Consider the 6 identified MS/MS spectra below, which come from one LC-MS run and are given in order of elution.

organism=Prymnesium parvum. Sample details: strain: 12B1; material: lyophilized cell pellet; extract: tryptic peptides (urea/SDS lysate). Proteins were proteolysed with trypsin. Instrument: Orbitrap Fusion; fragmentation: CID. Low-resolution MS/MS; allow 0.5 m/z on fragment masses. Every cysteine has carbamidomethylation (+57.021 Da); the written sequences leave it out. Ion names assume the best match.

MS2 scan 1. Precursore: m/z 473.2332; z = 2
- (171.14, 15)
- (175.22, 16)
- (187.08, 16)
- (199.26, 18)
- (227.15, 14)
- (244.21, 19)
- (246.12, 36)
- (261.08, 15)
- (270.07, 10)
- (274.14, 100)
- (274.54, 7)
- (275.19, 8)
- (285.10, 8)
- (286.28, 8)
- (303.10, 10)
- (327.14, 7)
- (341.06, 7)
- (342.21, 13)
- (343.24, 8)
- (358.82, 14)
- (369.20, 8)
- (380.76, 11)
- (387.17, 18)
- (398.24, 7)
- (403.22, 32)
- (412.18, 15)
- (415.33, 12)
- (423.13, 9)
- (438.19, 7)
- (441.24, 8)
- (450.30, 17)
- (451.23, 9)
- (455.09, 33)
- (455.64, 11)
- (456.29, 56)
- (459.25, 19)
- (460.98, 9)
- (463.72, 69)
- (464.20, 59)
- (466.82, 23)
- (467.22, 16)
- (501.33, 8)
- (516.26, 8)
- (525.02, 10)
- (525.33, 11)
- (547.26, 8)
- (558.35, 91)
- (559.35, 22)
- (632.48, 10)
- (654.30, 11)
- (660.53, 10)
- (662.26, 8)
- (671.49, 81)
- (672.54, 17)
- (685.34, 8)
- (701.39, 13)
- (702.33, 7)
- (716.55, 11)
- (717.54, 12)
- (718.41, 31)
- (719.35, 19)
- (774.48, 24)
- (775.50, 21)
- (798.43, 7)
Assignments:
- 274.14: y2
- 464.20: prec-H2O++
- 403.22: y3
- 244.21: b2
- 175.22: y1
- 412.18: b4-H2O
- 227.15: b2-NH3
- 342.21: b3-NH3
- 654.30: b6-H2O
- 525.33: b5-H2O
- 516.26: y4
- 685.34: y6-NH3
- 798.43: y7-H2O
- 341.06: b3-H2O
Rank 1: ENDALEVR
Certainty: confident
Modified residues: none
Calculated monoisotopic mass: 944.4563 Da
Matched intensity: 26%
From protein: RING-type domain-containing protein (AB1Y20_007248, A0AB34IVJ6)
Location: 225-232
Measured neutral mass: 944.452 Da

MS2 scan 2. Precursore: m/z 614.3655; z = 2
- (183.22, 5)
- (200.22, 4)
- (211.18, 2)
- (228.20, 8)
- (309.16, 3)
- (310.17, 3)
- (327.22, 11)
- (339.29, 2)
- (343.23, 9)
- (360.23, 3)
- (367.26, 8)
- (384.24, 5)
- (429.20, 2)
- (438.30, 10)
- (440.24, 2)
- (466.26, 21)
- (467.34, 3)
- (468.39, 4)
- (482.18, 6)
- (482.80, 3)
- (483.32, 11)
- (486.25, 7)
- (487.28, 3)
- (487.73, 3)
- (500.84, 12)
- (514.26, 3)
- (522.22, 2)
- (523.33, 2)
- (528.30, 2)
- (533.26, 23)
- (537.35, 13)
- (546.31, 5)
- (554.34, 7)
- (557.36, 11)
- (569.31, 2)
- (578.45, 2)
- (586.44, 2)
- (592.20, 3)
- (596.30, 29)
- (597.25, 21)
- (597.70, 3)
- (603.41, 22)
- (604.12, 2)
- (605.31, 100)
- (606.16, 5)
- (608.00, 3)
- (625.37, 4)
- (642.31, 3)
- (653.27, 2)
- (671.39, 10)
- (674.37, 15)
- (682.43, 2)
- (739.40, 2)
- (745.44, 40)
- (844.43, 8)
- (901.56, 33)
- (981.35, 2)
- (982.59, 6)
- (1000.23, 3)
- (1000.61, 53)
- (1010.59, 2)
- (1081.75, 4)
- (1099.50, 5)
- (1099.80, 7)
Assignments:
- 605.31: prec-H2O++
- 1000.61: y10
- 901.56: y9
- 500.84: y10++
- 557.36: y5
- 327.22: b3
- 671.39: b7
- 367.26: b4-NH3
- 844.43: y8
- 1099.80: y11
- 384.24: b4
- 200.22: a2
- 310.17: b3-NH3
- 309.16: b3-H2O
- 211.18: b2-NH3
Rank 1: KVVGGTEPLTVK
Certainty: confident
Modified residues: none
Calculated monoisotopic mass: 1226.7234 Da
Matched intensity: 44%
From protein: Large ribosomal subunit protein uL15/eL18 domain-containing protein (AB1Y20_007127, A0AB34J2S0)
Location: 170-181
Measured neutral mass: 1226.716 Da

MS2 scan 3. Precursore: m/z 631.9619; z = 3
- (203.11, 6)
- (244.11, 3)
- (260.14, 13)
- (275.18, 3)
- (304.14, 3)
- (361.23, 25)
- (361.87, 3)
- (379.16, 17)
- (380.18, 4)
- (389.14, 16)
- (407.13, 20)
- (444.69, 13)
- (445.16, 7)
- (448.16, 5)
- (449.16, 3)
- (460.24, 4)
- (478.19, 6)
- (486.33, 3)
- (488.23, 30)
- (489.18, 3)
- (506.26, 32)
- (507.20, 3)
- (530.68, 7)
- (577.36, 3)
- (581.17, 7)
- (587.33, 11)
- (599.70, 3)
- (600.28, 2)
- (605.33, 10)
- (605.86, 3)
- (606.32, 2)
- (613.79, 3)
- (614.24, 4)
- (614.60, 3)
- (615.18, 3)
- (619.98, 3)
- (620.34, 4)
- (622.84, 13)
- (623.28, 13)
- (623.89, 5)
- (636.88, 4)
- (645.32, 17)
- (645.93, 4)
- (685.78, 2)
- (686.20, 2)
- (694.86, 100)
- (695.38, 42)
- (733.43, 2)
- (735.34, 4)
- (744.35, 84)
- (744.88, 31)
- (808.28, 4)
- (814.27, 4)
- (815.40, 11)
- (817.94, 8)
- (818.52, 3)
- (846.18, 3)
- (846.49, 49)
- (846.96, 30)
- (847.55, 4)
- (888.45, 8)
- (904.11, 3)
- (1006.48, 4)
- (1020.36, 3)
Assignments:
- 694.86: y13++
- 744.35: y14++
- 846.49: y16++
- 506.26: b5
- 488.23: b5-H2O
- 407.13: b4
- 645.32: y12++
- 379.16: a4
- 389.14: b4-H2O
- 260.14: b3
- 444.69: y8++
- 587.33: b6-H2O
- 605.33: b6
- 817.94: y15++
- 888.45: y8
- 203.11: b2
- 1006.48: b10
- 489.18: b5-H2O isotope
- 507.20: b5 isotope
- 275.18: y2
- 904.11: y17++
- 733.43: b7
Rank 1: SDGFVVQTGDPSQEGDKK
Certainty: confident
Modified residues: none
Calculated monoisotopic mass: 1892.8752 Da
Matched intensity: 61%
From protein: peptidylprolyl isomerase (AB1Y20_021047, A0AB34JJ14)
Location: 281-298
Measured neutral mass: 1892.864 Da

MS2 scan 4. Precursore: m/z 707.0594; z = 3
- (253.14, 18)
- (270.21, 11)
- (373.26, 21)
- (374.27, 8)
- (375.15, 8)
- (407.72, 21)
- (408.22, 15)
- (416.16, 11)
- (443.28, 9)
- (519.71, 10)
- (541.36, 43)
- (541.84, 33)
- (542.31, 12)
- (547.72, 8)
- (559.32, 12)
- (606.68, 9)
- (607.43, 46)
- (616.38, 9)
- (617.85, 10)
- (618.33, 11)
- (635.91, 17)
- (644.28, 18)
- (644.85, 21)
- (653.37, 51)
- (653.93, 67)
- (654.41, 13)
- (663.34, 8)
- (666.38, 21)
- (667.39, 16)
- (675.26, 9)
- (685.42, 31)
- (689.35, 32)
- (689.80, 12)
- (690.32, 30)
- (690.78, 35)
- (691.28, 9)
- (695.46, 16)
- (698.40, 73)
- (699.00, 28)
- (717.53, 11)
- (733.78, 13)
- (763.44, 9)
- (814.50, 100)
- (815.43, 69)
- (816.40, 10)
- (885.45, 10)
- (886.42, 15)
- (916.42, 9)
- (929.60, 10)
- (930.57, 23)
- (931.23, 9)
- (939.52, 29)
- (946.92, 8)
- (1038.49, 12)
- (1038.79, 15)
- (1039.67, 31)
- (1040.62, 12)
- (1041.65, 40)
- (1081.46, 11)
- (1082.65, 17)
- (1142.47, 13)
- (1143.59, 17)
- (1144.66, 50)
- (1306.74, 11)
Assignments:
- 814.50: y8
- 653.37: b13++
- 541.36: y11++
- 939.52: y19++
- 930.57: b19++ or y19-H2O++
- 407.72: y8++
- 733.78: y15++
- 559.32: b11-H2O++
- 1038.49: b10
- 618.33: b12++
- 1081.46: y11
- 717.53: y7
- 885.45: y9
- 519.71: b10++
- 443.28: y9++
- 616.38: y6
Rank 1: KIPTITPEGTPVAPTANNGIK
Certainty: fairly confident
Modified residues: none
Calculated monoisotopic mass: 2118.1685 Da
Matched intensity: 27%
From protein: UDP-N-acetylglucosamine diphosphorylase (AB1Y20_001268, A0AB34K872)
Location: 388-408
Measured neutral mass: 2118.156 Da

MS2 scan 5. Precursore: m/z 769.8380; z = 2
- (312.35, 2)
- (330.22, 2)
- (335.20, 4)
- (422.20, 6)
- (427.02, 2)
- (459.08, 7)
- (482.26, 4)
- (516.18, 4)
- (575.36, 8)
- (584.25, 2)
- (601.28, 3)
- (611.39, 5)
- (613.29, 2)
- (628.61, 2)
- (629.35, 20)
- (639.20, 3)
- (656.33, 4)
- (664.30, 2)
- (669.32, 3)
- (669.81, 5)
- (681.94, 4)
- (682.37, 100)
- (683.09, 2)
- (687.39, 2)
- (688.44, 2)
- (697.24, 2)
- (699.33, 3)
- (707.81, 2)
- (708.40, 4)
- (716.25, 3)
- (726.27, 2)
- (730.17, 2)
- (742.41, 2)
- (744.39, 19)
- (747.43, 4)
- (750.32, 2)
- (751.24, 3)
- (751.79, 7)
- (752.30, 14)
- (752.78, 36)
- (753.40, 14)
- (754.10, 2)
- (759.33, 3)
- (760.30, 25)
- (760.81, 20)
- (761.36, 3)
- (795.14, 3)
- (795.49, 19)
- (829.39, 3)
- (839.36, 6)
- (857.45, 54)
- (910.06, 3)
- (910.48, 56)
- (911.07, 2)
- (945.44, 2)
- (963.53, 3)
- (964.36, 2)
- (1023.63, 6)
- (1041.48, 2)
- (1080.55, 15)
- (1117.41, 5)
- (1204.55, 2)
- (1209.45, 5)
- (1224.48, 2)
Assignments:
- 682.37: y5
- 910.48: y7
- 857.45: b8
- 629.35: b6
- 760.81: prec-H2O++
- 744.39: b7
- 795.49: y6
- 1080.55: y9
- 459.08: b4
- 1023.63: y8
- 422.20: y3
- 839.36: b8-H2O
- 1117.41: b10
- 669.81: y11++
- 611.39: b6-H2O
- 335.20: y2
- 516.18: b5
- 1204.55: b11
- 726.27: b7-H2O
- 330.22: b3
- 664.30: y5-H2O
Rank 1: AEEEGIDLPYSCR
Certainty: confident
Modified residues: only the fixed ones
Calculated monoisotopic mass: 1537.6719 Da
Matched intensity: 63%
From protein: Ferredoxin (AB1Y20_021597, A0AB34JKM0)
Location: 119-131
Measured neutral mass: 1537.661 Da

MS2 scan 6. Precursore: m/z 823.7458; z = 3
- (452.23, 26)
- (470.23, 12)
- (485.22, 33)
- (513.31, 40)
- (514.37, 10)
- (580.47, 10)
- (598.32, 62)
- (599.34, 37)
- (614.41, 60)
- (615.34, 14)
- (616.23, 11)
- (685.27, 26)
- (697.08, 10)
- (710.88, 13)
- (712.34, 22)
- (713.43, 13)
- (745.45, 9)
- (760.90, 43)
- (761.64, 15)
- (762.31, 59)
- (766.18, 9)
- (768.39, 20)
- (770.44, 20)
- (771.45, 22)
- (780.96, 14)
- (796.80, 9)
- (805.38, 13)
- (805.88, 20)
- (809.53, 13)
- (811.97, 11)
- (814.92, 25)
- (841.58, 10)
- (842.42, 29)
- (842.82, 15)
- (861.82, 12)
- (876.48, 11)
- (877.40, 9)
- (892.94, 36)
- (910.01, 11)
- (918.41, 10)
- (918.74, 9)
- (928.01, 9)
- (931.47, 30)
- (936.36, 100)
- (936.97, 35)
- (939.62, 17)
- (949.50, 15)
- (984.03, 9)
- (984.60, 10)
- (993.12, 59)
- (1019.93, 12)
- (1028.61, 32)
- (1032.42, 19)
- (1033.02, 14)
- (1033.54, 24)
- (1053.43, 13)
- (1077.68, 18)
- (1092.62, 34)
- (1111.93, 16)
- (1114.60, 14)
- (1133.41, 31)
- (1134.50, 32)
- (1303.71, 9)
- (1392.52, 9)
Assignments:
- 936.36: y16++ or b17++
- 598.32: b6
- 993.12: y17++
- 760.90: y13++
- 892.94: y15++
- 1092.62: y19++
- 485.22: b5
- 1028.61: y18++
- 931.47: b9-H2O
- 842.42: y14++
- 685.27: b7
- 452.23: y4
- 712.34: y6
- 768.39: b8-H2O
- 1077.68: b10
- 949.50: b9
- 1053.43: y9
- 713.43: y6 isotope
- 470.23: y8++
- 697.08: y12++
- 766.18: b14++
- 1303.71: b12
Rank 1: DAVQALSTYKPELNLNIM[+15.9949]GM[+15.9949]TK
Certainty: confident
Modified residues: oxidation on M18 and oxidation on M20
Calculated monoisotopic mass: 2468.2291 Da
Matched intensity: 46%
From protein: GST N-terminal domain-containing protein (AB1Y20_001968, A0AB34J7R3)
Location: 186-207
Measured neutral mass: 2468.216 Da